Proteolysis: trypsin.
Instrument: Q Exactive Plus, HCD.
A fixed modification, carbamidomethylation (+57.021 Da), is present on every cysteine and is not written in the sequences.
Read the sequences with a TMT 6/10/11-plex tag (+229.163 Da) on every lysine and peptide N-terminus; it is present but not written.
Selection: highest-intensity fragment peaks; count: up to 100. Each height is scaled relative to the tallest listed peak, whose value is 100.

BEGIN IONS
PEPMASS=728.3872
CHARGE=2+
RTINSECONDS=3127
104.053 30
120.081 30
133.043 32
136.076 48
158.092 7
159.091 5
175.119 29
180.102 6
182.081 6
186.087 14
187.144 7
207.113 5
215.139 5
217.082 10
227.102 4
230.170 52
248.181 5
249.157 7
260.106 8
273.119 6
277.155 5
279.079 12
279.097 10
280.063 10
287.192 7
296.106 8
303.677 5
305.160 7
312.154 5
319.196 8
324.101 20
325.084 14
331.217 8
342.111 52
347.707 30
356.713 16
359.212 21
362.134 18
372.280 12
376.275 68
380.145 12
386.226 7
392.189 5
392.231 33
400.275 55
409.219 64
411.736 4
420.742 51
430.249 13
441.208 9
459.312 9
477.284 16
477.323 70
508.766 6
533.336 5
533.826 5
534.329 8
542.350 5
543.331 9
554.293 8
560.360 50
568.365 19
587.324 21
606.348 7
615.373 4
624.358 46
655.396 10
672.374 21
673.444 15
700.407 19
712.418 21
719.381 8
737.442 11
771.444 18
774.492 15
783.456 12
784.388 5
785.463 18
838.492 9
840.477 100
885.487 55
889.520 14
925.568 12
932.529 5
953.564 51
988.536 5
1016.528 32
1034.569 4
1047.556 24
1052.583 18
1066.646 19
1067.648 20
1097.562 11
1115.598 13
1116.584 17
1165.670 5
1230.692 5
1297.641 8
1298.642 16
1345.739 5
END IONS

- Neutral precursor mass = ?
  1454.760 Da, from (m/z − 1.00728) × 2.

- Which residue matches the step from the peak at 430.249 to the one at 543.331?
  The observed gap, 113.082, agrees with the residue mass of leucine or isoleucine (L/I), 113.084.

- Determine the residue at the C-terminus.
  Arginine, written R.

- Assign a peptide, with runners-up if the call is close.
  EALELFDSFR [very high]

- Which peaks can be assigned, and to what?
  y1 175.119; y3 409.219; y9 1097.562; b1 359.212; b2 430.249; b3 543.331; b4 672.374; b5 785.463; b6 932.529; b7 1047.556; y1-NH3 158.092; y2-NH3 305.160; y3-NH3 392.189; b8-H2O 1116.584; a1 331.217; prec-H2O 2+ 719.381; imm F 120.081; intact tag 230.170

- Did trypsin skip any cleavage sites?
  The peptide contains none.

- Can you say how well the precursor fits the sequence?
  From the calculated m/z, 728.3877, an error of -0.7 ppm follows.

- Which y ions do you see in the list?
  y1, y3 and y9.